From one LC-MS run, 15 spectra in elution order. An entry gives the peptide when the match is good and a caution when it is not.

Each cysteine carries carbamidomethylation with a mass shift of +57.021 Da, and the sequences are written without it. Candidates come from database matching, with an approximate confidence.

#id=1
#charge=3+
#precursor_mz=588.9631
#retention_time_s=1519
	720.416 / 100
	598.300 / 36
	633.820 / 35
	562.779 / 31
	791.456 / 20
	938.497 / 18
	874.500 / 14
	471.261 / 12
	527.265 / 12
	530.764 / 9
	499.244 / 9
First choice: AAQDIAAADM[Oxidation]APTHPIR
Match probability: 0.90
Modifications: oxidation on M10
Molecular formula: C74H121N23O25S
Precursor mass error: +2.8 ppm
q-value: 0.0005
Protein: 14-3-3-like protein G-BOX factor 14 lambda (GRF6, P48349)
Organism: Arabidopsis thaliana
Fragment ions: 471.261 [a5], 499.244 [b5], 527.265 [y9^2], 562.779 [y10^2], 598.300 [y11^2], 633.820 [y12^2], 720.416 [y6], 791.456 [y7], 938.497 [y8]

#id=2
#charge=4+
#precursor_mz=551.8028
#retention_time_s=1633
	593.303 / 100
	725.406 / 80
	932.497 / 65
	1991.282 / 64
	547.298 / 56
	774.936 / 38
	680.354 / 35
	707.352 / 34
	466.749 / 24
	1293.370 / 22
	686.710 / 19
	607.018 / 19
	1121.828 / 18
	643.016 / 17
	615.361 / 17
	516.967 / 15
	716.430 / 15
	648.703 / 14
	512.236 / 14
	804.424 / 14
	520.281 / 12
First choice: QEEGIVVNKFKPKNPYTGR
Match probability: 0.90
Modifications: none
Molecular formula: C99H158N28O29
Precursor mass error: +3.2 ppm
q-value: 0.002
Fragment ions: 466.749 [y8^2], 516.967 [y13^3], 547.298 [precursor-18^4], 593.303 [y5], 707.352 [y6], 725.406 [y12^2], 774.936 [y13^2], 932.497 [y8]

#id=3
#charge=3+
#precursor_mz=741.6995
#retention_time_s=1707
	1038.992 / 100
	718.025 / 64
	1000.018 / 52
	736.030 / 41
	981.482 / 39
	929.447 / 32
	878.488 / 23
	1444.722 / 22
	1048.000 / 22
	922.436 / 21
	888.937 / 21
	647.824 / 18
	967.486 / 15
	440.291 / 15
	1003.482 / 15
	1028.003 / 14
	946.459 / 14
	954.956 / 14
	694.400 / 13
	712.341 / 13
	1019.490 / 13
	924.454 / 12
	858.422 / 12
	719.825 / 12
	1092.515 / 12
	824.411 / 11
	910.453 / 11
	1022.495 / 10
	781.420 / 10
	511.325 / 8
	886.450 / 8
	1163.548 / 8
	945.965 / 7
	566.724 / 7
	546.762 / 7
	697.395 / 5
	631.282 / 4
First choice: APENFRVDYAISREQANDK
Match probability: 0.90
Modifications: none
Molecular formula: C95H147N29O33
Precursor mass error: +2.3 ppm
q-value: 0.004
Fragment ions: 546.762 [b9^2], 647.824 [y11^2], 736.030 [precursor-17^3], 824.411 [y14-17^2], 888.937 [b15^2], 924.454 [b16^2], 929.447 [b8], 954.956 [y16-17^2], 981.482 [b17^2], 1019.490 [y17-17^2], 1028.003 [y17^2], 1038.992 [b18^2], 1092.515 [b9], 1163.548 [b10]

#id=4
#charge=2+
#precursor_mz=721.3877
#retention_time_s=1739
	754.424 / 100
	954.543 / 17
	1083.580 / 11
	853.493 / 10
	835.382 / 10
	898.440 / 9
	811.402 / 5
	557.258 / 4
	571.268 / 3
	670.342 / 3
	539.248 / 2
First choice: LSGTETVPASLNPR
Match probability: 0.90
Modifications: none
Molecular formula: C61H104N18O22
Precursor mass error: +2.5 ppm
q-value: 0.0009
Fragment ions: 571.268 [b6-18], 670.342 [b7-18], 754.424 [y7], 853.493 [y8], 954.543 [y9], 1083.580 [y10]

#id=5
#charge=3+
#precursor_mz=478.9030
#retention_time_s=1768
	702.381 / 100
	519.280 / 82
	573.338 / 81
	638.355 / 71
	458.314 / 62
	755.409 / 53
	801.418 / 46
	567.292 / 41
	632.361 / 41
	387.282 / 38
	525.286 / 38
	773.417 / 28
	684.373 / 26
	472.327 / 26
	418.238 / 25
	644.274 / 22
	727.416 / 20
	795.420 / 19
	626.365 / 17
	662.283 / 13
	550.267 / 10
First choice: ALDM[Oxidation]NTAEDAIVR
Match probability: 0.90
Modifications: oxidation on M4
Molecular formula: C58H99N17O23S
Precursor mass error: +3.6 ppm
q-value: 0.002
Protein: Thiamine thiazole synthase, chloroplastic (THI1, Q38814)
Organism: Arabidopsis thaliana
Fragment ions: 458.314 [y4], 573.338 [y5], 644.274 [b6-18], 662.283 [b6], 684.373 [y6-18], 702.381 [y6], 755.409 [y7-18], 773.417 [y7]
Likely also present: KPDPSIYITAAEK, 3+, precursor 478.26. Ions: 519.280 [y5], 632.361 [y6], 638.355 [b6], 801.418 [b7]

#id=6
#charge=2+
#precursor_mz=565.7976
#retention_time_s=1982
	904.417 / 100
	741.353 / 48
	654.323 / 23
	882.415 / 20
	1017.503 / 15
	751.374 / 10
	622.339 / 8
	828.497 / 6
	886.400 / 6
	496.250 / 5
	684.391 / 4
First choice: LLYSSAFSSR
Match probability: 0.99
Modifications: none
Molecular formula: C51H79N13O16
Precursor mass error: +3.4 ppm
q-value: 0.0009
Fragment ions: 496.250 [y4], 654.323 [y6], 741.353 [y7], 886.400 [y8-18], 904.417 [y8], 1017.503 [y9]

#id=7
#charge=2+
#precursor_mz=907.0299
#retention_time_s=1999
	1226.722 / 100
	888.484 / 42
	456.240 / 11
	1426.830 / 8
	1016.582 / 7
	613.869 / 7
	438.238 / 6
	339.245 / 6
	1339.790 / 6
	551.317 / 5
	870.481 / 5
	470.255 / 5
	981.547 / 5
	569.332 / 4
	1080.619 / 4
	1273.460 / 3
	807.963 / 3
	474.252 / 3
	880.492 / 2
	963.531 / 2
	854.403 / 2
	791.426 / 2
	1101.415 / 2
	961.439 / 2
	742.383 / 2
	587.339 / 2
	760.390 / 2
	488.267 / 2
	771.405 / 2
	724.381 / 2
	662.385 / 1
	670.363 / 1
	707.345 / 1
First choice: VVTSSIPIKPPEFATVK
Match probability: 0.90
Modifications: none
Molecular formula: C85H141N19O24
Precursor mass error: +3.1 ppm
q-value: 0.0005
Fragment ions: 456.240 [b5-18], 474.252 [b5], 569.332 [b6-18], 587.339 [b6], 613.869 [y11^2], 662.385 [internal-PIKPPE], 791.426 [y7], 807.963 [y15^2], 870.481 [y8-18], 888.484 [y8], 1016.582 [y9], 1226.722 [y11], 1339.790 [y12], 1426.830 [y13]

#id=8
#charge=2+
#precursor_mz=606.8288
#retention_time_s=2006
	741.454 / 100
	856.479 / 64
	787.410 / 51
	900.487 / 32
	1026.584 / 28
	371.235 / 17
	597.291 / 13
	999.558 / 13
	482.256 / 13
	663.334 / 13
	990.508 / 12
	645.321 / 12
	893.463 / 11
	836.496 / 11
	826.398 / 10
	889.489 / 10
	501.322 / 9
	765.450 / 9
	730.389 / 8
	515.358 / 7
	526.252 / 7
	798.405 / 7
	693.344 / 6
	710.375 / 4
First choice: GEGLDPEAIALK
Match probability: 0.90
Modifications: none
Molecular formula: C53H89N13O19
Precursor mass error: +2.7 ppm
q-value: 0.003
Fragment ions: 371.235 [y7^2], 515.358 [y5], 741.454 [y7], 856.479 [y8], 1026.584 [y10]

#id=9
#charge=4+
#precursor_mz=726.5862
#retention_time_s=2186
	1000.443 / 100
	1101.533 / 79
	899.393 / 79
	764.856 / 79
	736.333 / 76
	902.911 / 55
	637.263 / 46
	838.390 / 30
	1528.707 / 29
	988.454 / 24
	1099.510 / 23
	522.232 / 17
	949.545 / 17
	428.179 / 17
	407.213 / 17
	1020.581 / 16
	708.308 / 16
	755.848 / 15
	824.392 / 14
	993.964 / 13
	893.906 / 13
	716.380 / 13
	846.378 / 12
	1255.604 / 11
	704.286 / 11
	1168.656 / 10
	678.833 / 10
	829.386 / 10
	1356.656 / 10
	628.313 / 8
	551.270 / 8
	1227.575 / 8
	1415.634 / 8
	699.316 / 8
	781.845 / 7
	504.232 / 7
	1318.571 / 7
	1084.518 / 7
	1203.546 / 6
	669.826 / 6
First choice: LPDSFRPSSNPGTGDFEVTYVDDTMR
Match probability: 0.99
Modifications: none
Molecular formula: C125H187N33O45S
Precursor mass error: +2.7 ppm
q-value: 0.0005
Fragment ions: 428.179 [internal-PGTGD], 522.232 [y4], 551.270 [b10^2], 628.313 [b12^2], 637.263 [y5], 669.826 [b13-18^2], 678.833 [b13^2], 716.380 [b6], 736.333 [y6], 755.848 [b15-18^2], 764.856 [b15^2], 829.386 [b16-18^2], 838.390 [b16^2], 893.906 [b17-18^2], 899.393 [y7], 902.911 [b17^2], 993.964 [b19-18^2], 1000.443 [y8], 1099.510 [y9], 1101.533 [b10], 1255.604 [b12], 1356.656 [b13], 1528.707 [b15]

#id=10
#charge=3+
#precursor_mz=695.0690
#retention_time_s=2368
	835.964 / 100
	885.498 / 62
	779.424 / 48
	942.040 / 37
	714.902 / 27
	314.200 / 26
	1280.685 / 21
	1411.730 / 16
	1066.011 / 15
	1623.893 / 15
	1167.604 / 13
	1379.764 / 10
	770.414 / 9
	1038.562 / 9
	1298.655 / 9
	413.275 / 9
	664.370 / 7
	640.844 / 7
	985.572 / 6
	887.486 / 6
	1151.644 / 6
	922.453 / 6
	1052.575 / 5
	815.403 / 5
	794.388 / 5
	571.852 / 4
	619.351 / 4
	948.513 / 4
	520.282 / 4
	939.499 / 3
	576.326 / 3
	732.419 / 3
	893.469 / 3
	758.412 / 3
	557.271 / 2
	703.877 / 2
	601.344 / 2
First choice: SLLVIETADRPGLVVEMIK
Match probability: 0.99
Modifications: none
Molecular formula: C93H163N23O28S
Precursor mass error: +4.5 ppm
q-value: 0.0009
Fragment ions: 413.275 [b4], 520.282 [y4], 601.344 [y5-18], 619.351 [y5], 664.370 [y12^2], 714.902 [y13^2], 770.414 [y14-18^2], 779.424 [y14^2], 835.964 [y15^2], 885.498 [y16^2], 942.040 [y17^2], 985.572 [y9]

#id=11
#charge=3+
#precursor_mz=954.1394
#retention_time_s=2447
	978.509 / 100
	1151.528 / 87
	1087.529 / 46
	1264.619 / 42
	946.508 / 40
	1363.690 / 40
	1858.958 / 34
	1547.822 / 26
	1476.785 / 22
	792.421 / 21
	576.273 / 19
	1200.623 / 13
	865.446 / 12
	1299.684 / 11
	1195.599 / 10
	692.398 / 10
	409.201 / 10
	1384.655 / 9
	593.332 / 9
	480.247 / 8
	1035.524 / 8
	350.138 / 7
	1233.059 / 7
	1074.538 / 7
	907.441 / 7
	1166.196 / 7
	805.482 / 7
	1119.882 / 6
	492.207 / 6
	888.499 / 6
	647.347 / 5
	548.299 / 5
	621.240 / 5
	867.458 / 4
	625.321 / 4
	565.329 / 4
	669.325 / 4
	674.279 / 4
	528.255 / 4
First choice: AASFDAEVNPPDVAIVLPM[Oxidation]DGFHLYR
Match probability: 0.90
Modifications: oxidation on M19
Molecular formula: C130H194N32O39S
Precursor mass error: +2.2 ppm
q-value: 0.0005
Fragment ions: 350.138 [internal-SFD], 480.247 [internal-PPDVA], 492.207 [b5], 576.273 [y9^2], 593.332 [internal-PPDVAI], 674.279 [b7-18], 792.421 [y6], 907.441 [y7], 946.508 [y17-64^2], 978.509 [y17^2], 1035.524 [y18^2], 1087.529 [y9-64], 1151.528 [y9], 1200.623 [y10-64], 1264.619 [y10], 1299.684 [y11-64], 1363.690 [y11], 1384.655 [b14], 1476.785 [y12], 1547.822 [y13], 1858.958 [y16]

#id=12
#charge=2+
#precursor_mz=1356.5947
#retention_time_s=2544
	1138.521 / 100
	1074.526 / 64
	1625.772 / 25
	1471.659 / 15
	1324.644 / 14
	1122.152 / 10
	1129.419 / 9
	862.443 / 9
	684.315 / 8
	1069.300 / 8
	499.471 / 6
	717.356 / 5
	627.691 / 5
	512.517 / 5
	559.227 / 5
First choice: FDSSTNLEEAFM[Oxidation]SVPDLETM[Oxidation]NFR
Match probability: 0.60
Fragment ions: 684.315 [y5], 862.443 [y7-64], 1074.526 [y9-64], 1138.521 [y9], 1324.644 [y11], 1471.659 [y12], 1625.772 [y14-64]

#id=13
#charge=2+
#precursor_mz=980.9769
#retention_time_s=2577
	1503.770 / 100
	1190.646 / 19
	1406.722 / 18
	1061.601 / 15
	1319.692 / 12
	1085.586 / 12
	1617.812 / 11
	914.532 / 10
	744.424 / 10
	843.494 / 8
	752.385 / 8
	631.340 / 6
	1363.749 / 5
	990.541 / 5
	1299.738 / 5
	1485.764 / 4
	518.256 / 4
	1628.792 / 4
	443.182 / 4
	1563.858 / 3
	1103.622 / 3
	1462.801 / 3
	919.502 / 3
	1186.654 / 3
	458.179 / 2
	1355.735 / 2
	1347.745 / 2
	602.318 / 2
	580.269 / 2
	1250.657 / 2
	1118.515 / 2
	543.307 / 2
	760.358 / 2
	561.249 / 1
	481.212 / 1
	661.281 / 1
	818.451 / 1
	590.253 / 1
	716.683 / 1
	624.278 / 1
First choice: EDVNPSEEFAVILEVDR
Match probability: 0.99
Modifications: none
Molecular formula: C85H133N21O32
Precursor mass error: -1.7 ppm
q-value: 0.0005
Fragment ions: 518.256 [y4], 631.340 [y5], 661.281 [internal-PSEEFA], 744.424 [y6], 752.385 [y13^2], 843.494 [y7], 914.532 [y8], 1061.601 [y9], 1190.646 [y10], 1319.692 [y11], 1406.722 [y12], 1485.764 [y13-18], 1503.770 [y13], 1617.812 [y14]

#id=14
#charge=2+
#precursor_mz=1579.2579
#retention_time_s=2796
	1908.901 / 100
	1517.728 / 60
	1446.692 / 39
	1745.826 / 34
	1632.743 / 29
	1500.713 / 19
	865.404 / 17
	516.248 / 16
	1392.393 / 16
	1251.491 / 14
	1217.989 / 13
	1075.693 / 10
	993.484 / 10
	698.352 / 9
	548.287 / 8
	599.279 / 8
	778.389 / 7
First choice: DAVTFPGFVDTVYLDAPNELQFDNGLGDK
Match probability: 0.60
Fragment ions: 516.248 [b5-18], 865.404 [y8], 1446.692 [y13], 1500.713 [y14-17], 1517.728 [y14], 1632.743 [y15], 1745.826 [y16], 1908.901 [y17]

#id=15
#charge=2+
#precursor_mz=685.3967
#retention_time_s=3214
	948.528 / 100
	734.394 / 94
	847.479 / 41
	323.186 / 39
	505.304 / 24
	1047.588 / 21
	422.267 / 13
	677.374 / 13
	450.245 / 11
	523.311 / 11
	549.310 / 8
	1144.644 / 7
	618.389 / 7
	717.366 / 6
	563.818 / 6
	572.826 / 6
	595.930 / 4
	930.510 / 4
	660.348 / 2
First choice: KPPVALNSTFAPK
Match probability: 0.90
Modifications: none
Molecular formula: C64H104N16O17
Precursor mass error: +1.7 ppm
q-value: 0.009
Protein: (thale cress) hypothetical protein (AT9943_LOCUS6470, A0A7G2E5S0)
Organism: Arabidopsis thaliana
Fragment ions: 563.818 [b11^2], 572.826 [y11^2], 930.510 [y9-18], 948.528 [y9], 1047.588 [y10], 1144.644 [y11]

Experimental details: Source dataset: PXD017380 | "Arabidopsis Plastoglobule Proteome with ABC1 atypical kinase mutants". This sample is of Arabidopsis thaliana origin. Recorded for this sample: strain: Col-0; time: 2.5 weeks growth; medium: soil, 16 hour photoperiod. Protease: trypsin. Note that the instrument was Q Exactive.